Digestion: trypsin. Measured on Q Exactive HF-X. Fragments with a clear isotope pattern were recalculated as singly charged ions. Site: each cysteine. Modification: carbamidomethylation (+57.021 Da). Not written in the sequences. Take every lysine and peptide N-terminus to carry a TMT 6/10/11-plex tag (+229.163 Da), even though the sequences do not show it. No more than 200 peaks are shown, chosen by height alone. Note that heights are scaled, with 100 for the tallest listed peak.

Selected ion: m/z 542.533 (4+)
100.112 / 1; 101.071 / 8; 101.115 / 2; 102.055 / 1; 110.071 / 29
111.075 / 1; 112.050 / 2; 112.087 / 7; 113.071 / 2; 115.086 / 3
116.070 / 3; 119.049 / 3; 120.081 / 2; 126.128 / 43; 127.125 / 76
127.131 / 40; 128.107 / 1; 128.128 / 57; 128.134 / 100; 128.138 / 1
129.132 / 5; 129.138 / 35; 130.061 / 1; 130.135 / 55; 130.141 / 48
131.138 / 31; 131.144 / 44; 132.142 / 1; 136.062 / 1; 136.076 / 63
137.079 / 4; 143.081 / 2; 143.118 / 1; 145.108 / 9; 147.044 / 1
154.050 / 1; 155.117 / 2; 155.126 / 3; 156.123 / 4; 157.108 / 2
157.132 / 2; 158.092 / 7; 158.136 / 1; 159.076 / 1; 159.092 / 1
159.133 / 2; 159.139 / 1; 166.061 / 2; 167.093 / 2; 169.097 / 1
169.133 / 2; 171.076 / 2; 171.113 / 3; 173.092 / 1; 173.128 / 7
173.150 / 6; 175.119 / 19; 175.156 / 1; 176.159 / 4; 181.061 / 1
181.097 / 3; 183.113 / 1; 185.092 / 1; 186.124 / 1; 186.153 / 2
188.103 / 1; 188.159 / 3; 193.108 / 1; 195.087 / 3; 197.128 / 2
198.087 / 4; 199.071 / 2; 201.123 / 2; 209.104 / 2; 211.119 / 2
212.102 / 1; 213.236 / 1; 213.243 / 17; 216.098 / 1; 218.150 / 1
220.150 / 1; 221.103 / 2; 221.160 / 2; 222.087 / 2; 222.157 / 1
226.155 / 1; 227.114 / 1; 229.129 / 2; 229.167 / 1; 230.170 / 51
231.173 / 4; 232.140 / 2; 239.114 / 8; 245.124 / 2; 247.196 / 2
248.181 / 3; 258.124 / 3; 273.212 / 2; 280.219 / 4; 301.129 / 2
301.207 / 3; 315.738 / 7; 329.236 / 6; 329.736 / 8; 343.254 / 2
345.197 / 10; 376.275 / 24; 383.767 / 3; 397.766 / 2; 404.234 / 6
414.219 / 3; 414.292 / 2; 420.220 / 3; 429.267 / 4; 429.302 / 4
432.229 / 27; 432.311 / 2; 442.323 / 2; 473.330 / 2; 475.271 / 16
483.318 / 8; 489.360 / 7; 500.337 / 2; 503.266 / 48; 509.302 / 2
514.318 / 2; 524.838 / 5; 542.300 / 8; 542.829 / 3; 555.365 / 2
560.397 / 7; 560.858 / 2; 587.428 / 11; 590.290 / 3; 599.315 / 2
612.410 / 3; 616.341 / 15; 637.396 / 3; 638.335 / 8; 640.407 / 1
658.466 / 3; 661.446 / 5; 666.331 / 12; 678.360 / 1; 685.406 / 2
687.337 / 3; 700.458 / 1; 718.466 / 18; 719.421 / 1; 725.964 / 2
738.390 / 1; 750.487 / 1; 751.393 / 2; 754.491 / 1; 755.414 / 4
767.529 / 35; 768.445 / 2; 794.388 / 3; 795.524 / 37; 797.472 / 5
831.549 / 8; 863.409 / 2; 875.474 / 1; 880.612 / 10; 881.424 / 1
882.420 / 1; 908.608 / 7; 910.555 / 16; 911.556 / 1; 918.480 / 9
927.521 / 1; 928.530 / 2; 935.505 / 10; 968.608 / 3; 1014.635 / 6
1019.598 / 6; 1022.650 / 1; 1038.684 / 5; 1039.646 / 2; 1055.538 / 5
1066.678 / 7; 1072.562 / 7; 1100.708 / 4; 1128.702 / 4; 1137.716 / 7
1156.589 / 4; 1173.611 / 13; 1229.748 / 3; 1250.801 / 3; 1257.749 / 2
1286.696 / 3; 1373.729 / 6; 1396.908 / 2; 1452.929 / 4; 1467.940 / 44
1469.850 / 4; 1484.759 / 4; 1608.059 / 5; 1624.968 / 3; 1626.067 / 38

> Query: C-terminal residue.
Residue: arginine (R).

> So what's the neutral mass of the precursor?
Neutral mass = 4 × (m/z − 1.00728) = 2166.103 Da.

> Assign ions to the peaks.
mz,ion
175.119,y1
420.220,y4
616.341,y6
935.505,y8
1072.562,y9
1173.611,y10
1286.696,y11
1373.729,y12
751.393,y13++
345.197,b1
432.229,b2
503.266,b3
666.331,b4
794.388,b5
881.424,b6
157.108,y1-H2O
158.092,y1-NH3
245.124,y2-NH3
599.315,y6-NH3
755.414,y7-NH3
918.480,y8-NH3
1055.538,y9-NH3
1156.589,y10-NH3
678.360,y12-H2O++
1484.759,y13-NH3
414.219,b2-H2O
863.409,b6-H2O
404.234,a2
475.271,a3
638.335,a4
101.071,imm. Q
110.071,imm. H
112.087,imm. R-NH3
136.076,imm. Y
230.170,cleaved tag
126.128,reporter ion
127.125,reporter ion
127.131,reporter ion
128.128,reporter ion
128.134,reporter ion
128.138,reporter ion
129.132,reporter ion
129.138,reporter ion
130.135,reporter ion
130.141,reporter ion
131.138,reporter ion
131.144,reporter ion
111.075,imm. H M+1
132.142,reporter ion M+1
137.079,imm. Y M+1
231.173,cleaved tag M+1

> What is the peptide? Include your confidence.
#1 DSAYQSITHYRPVSASR | 99%

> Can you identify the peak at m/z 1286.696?
For m/z 1286.696, the assignment is y11: the last 11 residues (ITHYRPVSASR), charge 1+.

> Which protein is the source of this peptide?
Emerin (EMD, P50402), residues 158 to 174.

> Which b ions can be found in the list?
b1, b2, b3, b4, b5 and b6.